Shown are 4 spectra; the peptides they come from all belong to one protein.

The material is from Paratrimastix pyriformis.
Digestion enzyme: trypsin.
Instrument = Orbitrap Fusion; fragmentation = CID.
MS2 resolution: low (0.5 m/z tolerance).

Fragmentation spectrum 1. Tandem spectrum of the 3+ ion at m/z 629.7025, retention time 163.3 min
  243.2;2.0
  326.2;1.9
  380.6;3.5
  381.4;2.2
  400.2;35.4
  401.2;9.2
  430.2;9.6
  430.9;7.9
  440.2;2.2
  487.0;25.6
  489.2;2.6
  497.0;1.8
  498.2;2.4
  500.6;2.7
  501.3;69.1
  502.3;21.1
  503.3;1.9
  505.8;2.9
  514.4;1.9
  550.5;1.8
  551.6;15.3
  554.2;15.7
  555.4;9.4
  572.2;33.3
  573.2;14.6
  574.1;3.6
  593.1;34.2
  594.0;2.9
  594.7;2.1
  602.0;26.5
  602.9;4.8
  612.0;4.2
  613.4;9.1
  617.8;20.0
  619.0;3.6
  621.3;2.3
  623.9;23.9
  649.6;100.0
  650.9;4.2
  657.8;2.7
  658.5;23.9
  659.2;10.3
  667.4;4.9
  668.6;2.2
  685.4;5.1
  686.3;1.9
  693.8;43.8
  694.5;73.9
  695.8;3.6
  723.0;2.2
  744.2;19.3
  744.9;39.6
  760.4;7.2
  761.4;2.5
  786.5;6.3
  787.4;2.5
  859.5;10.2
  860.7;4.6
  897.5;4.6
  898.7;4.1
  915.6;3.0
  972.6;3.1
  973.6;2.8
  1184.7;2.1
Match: (tmt)-NAVVFVLETLATPQR, confident, 99%
Annotated peaks:
649.6: b10-18^2
501.3: y4
693.8: b11^2
744.9: b12^2
400.2: y3
593.1: b9-18^2
572.2: y5
602.0: b9^2
487.0: b7^2
623.9: p-18^3
658.5: b10^2
502.3: y4 13C
551.6: b8^2
573.2: y5 13C
859.5: b6
401.2: y3 13C
613.4: b4
760.4: b5
786.5: y7
685.4: y6
667.4: y6-18
897.5: y8-18
860.7: b6 13C
972.6: b7
915.6: y8
505.8: y9-18^2
787.4: y7 13C
761.4: b5 13C
1184.7: b9-18
514.4: b3
686.3: y6 13C

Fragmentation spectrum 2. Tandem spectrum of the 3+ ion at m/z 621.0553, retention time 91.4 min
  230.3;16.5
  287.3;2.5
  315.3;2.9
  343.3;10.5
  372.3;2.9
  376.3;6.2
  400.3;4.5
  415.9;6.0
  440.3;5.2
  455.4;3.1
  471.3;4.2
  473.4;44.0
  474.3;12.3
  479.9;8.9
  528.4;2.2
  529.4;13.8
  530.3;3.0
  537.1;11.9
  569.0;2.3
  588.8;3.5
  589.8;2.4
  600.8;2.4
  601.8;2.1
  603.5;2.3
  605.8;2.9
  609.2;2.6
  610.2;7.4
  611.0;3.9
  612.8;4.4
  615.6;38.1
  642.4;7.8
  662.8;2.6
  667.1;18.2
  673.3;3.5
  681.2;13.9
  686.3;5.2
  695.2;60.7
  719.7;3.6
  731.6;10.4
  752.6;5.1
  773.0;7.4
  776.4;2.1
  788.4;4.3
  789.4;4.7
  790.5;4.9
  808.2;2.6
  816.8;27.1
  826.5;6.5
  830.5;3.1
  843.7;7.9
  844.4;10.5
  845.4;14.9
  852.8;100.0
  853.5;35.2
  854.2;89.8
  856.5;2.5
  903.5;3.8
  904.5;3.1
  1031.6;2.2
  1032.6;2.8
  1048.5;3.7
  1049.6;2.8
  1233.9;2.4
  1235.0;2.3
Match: (tmt)-GIELFNQK(tmt)PK(tmt), confident, 99%
Annotated peaks:
695.2: b8^2
473.4: y2
667.1: y7^2
529.4: b3
474.3: y2 13C
537.1: y5^2
731.6: y8^2
479.9: y4^2
642.4: b4
376.3: y1
789.4: b5
400.3: b2
903.5: b6
455.4: y2-18
830.5: y3
530.3: b3 13C
372.3: a2
287.3: b1
1031.6: b7

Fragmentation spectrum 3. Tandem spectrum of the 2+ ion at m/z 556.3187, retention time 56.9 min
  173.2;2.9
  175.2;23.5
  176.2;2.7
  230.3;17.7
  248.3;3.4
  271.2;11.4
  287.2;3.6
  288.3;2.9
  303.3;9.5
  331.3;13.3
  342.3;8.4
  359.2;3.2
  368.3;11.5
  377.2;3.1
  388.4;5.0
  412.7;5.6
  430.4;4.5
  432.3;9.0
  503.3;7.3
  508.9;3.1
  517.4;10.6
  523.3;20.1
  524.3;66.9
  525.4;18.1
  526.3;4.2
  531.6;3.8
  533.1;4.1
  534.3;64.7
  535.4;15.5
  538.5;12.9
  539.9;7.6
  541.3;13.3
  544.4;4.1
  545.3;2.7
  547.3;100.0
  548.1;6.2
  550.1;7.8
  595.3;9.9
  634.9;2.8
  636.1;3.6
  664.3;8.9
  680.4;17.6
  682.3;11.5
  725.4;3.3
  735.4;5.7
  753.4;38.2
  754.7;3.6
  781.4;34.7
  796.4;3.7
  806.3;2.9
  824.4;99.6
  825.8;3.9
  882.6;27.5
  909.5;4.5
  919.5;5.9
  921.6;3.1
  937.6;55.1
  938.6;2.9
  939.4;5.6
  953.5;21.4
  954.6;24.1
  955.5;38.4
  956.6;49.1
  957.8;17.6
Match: (tmt)-TTYSAALR, confident, 99%
Annotated peaks:
547.3: p-18^2
824.4: b6
937.6: b7
753.4: b5
781.4: y7
175.2: y1
680.4: y6
331.3: b1
682.3: b4
271.2: y2-17
517.4: y5
595.3: b3
303.3: a1
432.3: b2
664.3: b4-18
342.3: y3-17
919.5: b7-18
735.4: b5-18
430.4: y4
725.4: a5
359.2: y3
288.3: y2
938.6: b7 13C

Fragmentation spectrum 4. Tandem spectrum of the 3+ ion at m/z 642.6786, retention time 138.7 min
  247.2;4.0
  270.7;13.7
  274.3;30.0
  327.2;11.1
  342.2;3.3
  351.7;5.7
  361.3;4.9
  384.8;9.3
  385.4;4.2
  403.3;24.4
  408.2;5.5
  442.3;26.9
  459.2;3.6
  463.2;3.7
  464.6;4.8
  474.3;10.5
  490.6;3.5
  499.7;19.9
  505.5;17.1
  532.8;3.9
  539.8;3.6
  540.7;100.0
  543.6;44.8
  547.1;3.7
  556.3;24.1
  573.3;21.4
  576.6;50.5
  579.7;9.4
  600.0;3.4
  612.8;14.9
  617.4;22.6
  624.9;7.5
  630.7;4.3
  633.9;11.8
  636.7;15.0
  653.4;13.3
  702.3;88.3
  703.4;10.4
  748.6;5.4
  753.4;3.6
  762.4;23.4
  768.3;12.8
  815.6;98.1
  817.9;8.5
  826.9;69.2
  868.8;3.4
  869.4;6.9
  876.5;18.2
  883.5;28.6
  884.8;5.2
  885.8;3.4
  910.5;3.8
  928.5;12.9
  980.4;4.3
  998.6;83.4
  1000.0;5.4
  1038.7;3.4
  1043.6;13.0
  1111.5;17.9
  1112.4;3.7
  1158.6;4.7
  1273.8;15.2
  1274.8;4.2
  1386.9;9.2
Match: (tmt)-MLVELIDDDLHEVR, confident, 99%
Annotated peaks:
540.7: y4
815.6: b5
702.3: b4
998.6: y8
826.9: b12^2
274.3: y2
883.5: y7
442.3: y7^2
403.3: y3
556.3: y9^2
762.4: b11^2
573.3: b3
499.7: y8^2
876.5: b13^2
1111.5: y9
1273.8: b9
612.8: y10^2
270.7: y4^2
653.4: y5
1043.6: b7
928.5: b6
768.3: y6
327.2: y5^2
474.3: b2
703.4: b4 13C
579.7: b8^2
384.8: y6^2
1386.9: b10
817.9: b12-18^2
361.3: b1
1158.6: b8
980.4: y8-18
1274.8: b9 13C
910.5: b6-18
1112.4: y9 13C
753.4: b11-18^2

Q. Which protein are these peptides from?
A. Brefeldin A-inhibited guanine nucleotide-exchange protein 2 (PAPYR_459, A0ABQ8UZJ6).